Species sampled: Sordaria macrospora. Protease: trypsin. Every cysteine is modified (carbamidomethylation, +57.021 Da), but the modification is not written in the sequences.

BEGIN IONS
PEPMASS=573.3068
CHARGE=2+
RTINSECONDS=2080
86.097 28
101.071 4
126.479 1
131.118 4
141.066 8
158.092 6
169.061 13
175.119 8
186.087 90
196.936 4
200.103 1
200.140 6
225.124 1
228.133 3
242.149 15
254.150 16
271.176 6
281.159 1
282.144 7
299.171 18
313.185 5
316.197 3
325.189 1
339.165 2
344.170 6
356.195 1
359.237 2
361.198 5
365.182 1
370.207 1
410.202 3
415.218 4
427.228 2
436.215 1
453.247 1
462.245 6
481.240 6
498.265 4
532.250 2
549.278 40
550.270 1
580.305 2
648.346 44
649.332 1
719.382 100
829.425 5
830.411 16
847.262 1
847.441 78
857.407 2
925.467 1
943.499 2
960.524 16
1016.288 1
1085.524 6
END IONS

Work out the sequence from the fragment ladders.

The precursor has m/z 573.3068 and charge 2+, which gives a neutral mass of 1144.599 Da.

y-ion ladder, read starting at the C-terminus, from H2O plus a proton (19.018):
y1 175.119: +156.101 = R
y2 361.198: +186.079 = W
y3 462.245: +101.047 = T
y4 549.278: +87.033 = S
y5 648.346: +99.068 = V
y6 719.382: +71.036 = A
y7 847.441: +128.059 = Q
y8 960.524: +113.083 = L/I
Step from the final y ion to the whole peptide (MH+): 185.08 = a gap that could be A + N, or G + Q

b ladder, read from the N-terminal end, beginning with a proton (1.007):
b2 186.087: +185.080 = a gap that could be A + N, or G + Q
b3 299.171: +113.084 = L/I
b4 427.228: +128.057 = Q
b5 498.265: +71.037 = A

Combined: {185.080}LQAVSTWR. These steps give only the mass of each gap. L is written for L/I.

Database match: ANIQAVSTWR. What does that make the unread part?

185.080 = AN (calculated 185.080)
Whole peptide: calculated 1144.599 Da, measured 1144.599.

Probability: 0.99
Fragment ions:
y1: 175.119
y2: 361.198
y3: 462.245
y4: 549.278
y5: 648.346
y6: 719.382
y7: 847.441
y8: 960.524
b2: 186.087
b3: 299.171
b4: 427.228
b5: 498.265
y2-NH3: 344.170
y4-NH3: 532.250
y7-H2O: 829.425
y7-NH3: 830.411
y7-H2O++: 415.218
y8-NH3: 943.499
b2-NH3: 169.061
b3-H2O: 281.159
b3-NH3: 282.144
b4-NH3: 410.202
b5-NH3: 481.240
b6-NH3: 580.305
a2: 158.092
a3: 271.176
int. QA: 200.103
int. NI-CO: 200.140
int. NI: 228.133
int. IQ: 242.149
int. IQA: 313.185
int. NIQ: 356.195
imm(L/I): 86.097
imm(Q): 101.071